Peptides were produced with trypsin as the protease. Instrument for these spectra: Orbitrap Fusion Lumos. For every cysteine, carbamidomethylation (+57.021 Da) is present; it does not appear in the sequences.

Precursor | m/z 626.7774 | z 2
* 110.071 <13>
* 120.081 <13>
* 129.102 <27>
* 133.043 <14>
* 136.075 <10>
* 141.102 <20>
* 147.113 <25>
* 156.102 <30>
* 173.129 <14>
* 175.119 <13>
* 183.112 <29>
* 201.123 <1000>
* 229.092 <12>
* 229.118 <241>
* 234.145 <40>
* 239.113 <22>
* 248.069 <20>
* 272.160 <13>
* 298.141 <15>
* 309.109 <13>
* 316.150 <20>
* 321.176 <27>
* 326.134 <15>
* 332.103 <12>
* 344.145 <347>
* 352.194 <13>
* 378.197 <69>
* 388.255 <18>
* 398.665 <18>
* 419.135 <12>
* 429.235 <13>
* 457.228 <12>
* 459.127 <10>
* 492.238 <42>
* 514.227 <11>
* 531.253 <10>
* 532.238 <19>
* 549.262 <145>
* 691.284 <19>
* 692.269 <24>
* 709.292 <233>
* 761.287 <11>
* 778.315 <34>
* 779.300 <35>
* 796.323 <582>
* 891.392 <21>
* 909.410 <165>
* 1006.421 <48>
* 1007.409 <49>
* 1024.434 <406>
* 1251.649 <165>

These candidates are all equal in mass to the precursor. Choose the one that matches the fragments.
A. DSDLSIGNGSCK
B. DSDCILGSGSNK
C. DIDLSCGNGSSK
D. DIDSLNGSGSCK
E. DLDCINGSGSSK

C fits best. b and y ions that find a matching peak: 1 for A, 3 for B, 14 for C, 6 for D and 8 for E.

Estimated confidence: 99%
Identified fragments:
- 129.102: y1-H2O
- 133.043: imm C(cam)
- 147.113: y1
- 201.123: a2
- 229.092: GNG internal
- 229.118: b2
- 234.145: y2
- 248.069: SC internal
- 316.150: a3
- 321.176: y3
- 326.134: b3-H2O
- 332.103: CGN internal
- 344.145: b3
- 378.197: y4
- 398.665: y8^2
- 419.135: SCGN internal
- 429.235: a4
- 457.228: b4
- 492.238: y5
- 531.253: y6-H2O
- 532.238: y6-NH3
- 549.262: y6
- 691.284: y7-H2O
- 692.269: y7-NH3
- 709.292: y7
- 778.315: y8-H2O
- 779.300: y8-NH3
- 796.323: y8
- 891.392: y9-H2O
- 909.410: y9
- 1006.421: y10-H2O
- 1007.409: y10-NH3
- 1024.434: y10